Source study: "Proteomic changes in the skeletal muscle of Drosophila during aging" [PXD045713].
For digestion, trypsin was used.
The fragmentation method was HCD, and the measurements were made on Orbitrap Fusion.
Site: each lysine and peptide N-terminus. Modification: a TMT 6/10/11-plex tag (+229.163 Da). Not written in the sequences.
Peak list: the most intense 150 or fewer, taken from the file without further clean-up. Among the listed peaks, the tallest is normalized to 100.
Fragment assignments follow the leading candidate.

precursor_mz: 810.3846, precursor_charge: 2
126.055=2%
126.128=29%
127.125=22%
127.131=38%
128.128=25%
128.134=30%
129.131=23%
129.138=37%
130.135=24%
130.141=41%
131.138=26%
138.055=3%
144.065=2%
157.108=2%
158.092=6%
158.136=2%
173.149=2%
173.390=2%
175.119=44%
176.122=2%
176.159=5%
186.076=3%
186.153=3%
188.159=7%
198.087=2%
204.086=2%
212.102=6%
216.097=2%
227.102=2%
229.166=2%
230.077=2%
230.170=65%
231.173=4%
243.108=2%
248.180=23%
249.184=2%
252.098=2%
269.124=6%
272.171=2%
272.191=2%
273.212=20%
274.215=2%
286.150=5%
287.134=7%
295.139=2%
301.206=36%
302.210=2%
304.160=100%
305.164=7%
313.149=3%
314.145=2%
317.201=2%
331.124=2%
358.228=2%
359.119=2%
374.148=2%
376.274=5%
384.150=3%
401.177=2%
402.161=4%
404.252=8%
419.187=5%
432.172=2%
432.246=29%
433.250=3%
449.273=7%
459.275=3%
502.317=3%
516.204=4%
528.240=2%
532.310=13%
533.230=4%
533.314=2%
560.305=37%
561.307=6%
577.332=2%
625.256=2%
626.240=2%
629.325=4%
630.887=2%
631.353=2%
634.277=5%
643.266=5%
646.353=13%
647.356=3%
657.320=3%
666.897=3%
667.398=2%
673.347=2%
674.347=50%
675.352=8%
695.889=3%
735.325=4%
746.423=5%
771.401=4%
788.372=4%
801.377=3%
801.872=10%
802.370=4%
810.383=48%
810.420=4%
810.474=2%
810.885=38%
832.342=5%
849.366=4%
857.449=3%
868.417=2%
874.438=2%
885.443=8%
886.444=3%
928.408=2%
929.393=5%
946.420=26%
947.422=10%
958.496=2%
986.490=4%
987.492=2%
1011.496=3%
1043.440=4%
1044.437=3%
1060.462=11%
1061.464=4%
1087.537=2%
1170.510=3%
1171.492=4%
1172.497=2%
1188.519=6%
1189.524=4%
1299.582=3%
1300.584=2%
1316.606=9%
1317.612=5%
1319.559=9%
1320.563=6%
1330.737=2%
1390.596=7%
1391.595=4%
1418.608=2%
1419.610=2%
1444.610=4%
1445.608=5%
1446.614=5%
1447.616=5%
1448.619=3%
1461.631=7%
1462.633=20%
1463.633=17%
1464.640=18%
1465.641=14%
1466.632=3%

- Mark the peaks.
  y1 +R	175.119
y2 +E	304.160
y3 +D	419.187
y4 +N	533.230
y5 +T	634.277
y6 +T	735.325
y7 +N	849.366
y8 +P	946.420
y9 +N	1060.462
y10 +Q	1188.519
y11 +M	1319.559
b1 +A	301.206
b2 +M	432.246
b3 +Q	560.305
b4 +N	674.347
b5 +P	771.401
b6 +N	885.443
b7 +T	986.490
b8 +T	1087.537
b10 +ND	1316.606
y1-H2O	157.108
y1-NH3	158.092
y2-H2O	286.150
y2-NH3	287.134
y3-H2O	401.177
y3-NH3	402.161
y4-NH3	516.204
y7-NH3	832.342
y8-H2O	928.408
y8-NH3	929.393
y9-NH3	1043.440
y10-H2O	1170.510
y10-NH3	1171.492
b4-NH3	657.320
b6-NH3	868.417
b10-NH3	1299.582
a1	273.212
a2	404.252
a3	532.310
a4	646.353
a6	857.449
a7	958.496
parent-H2O^2	801.377
parent-NH3^2	801.872
parent^2	810.383
NT-H2O internal	198.087
NP internal	212.102
NT internal	216.097
ND internal	230.077
QN internal	243.108
PNT-H2O internal	295.139
PNT internal	313.149
TND internal	331.124
NDE internal	359.119
MQN internal	374.148
TTND internal	432.172
PNTTN internal	528.240
PNTTND internal	643.266
intact tag	230.170
reporter ion	126.128
reporter ion	127.125
reporter ion	127.131
reporter ion	128.128
reporter ion	128.134
reporter ion	129.131
reporter ion	129.138
reporter ion	130.135
reporter ion	130.141
reporter ion	131.138
y1 isotope	176.122
intact tag isotope	231.173
a1 isotope	274.215
b1 isotope	302.210
y2 isotope	305.164
b2 isotope	433.250
a3 isotope	533.314
b3 isotope	561.307
a4 isotope	647.356
b4 isotope	675.352
parent-NH3^2 isotope	802.370
parent^2 isotope	810.885
b6 isotope	886.444
y8 isotope	947.422
b7 isotope	987.492
y9-NH3 isotope	1044.437
y9 isotope	1061.464
y10-NH3 isotope	1172.497
y10 isotope	1189.524
b10-NH3 isotope	1300.584
b10 isotope	1317.612
y11 isotope	1320.563

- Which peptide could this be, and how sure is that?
  AMQNPNTTNDER (confidence 99%)

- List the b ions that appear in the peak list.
  b1, b2, b3, b4, b5, b6, b7, b8 and b10.